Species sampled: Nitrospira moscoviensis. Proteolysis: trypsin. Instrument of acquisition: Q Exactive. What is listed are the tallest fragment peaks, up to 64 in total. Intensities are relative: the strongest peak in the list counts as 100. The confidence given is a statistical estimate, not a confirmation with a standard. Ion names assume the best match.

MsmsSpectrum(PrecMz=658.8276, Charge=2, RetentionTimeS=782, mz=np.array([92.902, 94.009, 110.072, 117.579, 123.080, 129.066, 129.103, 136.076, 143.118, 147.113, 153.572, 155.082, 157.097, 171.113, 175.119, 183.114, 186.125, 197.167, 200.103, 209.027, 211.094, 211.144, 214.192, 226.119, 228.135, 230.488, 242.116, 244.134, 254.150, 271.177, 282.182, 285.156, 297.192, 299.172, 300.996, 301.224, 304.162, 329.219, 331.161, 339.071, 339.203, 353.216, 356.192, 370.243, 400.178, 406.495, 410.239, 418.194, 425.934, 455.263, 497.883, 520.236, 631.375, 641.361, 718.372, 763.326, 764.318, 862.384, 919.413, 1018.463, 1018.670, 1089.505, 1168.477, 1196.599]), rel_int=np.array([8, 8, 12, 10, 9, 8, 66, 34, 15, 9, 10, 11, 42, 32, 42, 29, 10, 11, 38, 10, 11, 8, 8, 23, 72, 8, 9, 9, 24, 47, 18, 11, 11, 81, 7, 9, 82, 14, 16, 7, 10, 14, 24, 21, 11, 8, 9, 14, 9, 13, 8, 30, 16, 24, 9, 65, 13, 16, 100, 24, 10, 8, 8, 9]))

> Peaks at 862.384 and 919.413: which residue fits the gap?
The residue mass of glycine (G) is 57.021, which matches the gap of 57.029.

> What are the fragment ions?
175.119 y1
304.162 y2
520.236 y4
763.326 y7
862.384 y8
919.413 y9
157.097 b2
228.135 b3
299.172 b4
455.263 b6
129.103 a2
271.177 a4
129.066 int. GA
143.118 int. AV-CO
171.113 int. AV
200.103 int. GAA
285.156 int. GVGA

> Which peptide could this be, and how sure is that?
VGAAVGVGADTDER - 0.99

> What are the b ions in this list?
b2, b3, b4 and b6.

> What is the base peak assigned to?
m/z: 919.413 | Ion: y9 | Description: the last 9 residues (GVGADTDER), charge 1+

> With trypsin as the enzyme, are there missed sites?
There are none.